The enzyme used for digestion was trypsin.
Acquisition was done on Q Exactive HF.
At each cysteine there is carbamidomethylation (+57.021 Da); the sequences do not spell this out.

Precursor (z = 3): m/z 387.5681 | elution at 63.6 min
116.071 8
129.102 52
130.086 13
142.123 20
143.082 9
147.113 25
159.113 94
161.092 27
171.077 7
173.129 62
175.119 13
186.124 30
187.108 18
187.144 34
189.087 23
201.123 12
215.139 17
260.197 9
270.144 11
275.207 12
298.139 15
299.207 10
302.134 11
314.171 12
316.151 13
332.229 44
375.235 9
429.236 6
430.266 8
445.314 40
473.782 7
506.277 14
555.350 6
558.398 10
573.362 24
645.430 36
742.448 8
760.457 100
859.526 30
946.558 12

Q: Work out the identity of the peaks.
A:
- 147.113: y1 +K
- 275.207: y2 +K
- 332.229: y3 +G
- 445.314: y4 +L
- 558.398: y5 +L
- 645.430: y6 +S
- 760.457: y7 +D
- 859.526: y8 +V
- 430.266: y8^2
- 946.558: y9 +S
- 473.782: y9^2
- 215.139: b2 +IT
- 129.102: y1-H2O
- 130.086: y1-NH3
- 742.448: y7-H2O
- 187.144: a2
- 159.113: internal SV-CO
- 161.092: internal TS-CO
- 171.077: internal TS-H2O
- 173.129: internal SL-CO
- 186.124: internal GK
- 187.108: internal SV
- 189.087: internal TS
- 201.123: internal SL
- 298.139: internal DSL-H2O
- 299.207: internal LGK
- 302.134: internal SVD
- 316.151: internal DSL
- 429.236: internal DSLL

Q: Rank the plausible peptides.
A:
1. ITSVDSLLGKK: high

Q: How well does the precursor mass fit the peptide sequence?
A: Since the calculated m/z is 387.5677, the error works out to +1.1 ppm.

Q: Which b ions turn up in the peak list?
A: b2.

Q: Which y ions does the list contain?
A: y1, y2, y3, y4, y5, y6, y7, y8 and y9.

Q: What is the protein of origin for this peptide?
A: Ribonucleoside-diphosphate reductase (HCBAA847_1083, A0AAI8MMM3), residues 474 to 484; it is shared, with other genes numbering 1.